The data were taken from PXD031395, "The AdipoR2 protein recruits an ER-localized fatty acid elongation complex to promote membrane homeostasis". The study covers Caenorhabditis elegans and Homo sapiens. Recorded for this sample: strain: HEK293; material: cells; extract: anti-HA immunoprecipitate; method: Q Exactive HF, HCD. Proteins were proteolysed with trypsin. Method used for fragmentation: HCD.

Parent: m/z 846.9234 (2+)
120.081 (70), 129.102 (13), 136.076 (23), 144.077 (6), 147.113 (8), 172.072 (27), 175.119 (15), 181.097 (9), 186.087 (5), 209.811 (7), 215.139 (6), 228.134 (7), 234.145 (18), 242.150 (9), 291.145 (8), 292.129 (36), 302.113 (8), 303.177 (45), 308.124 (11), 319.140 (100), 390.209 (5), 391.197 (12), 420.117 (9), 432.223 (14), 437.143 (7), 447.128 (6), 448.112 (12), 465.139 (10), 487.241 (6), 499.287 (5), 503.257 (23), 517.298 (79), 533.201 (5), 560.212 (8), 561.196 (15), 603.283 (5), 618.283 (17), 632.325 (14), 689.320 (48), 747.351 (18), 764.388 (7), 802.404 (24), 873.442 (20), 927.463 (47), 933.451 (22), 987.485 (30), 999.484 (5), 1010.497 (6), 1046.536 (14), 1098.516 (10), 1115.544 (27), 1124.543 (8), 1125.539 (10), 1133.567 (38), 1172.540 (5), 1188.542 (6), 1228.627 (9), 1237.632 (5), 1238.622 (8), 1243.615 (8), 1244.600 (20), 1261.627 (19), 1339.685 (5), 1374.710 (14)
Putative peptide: NGFIQSLK[+58.0055]DDPSVSK, 75%; else anything else, 25%
Observed mass: 1691.832 Da
Explained peaks: 120.08 imm F, 129.10 y1-H2O, 144.08 a2, 147.11 y1, 172.07 b2, 234.15 y2, 242.15 int. IQ, 291.15 a3, 302.11 b3-NH3, 319.14 b3, 432.22 b4, 499.29 y5-H2O, 517.30 y5, 632.33 y6, 747.35 y7, 933.45 y8, 1046.54 y9, 1133.57 y10, 1243.62 y11-H2O, 1244.60 y11-NH3, 1261.63 y11, 1374.71 y12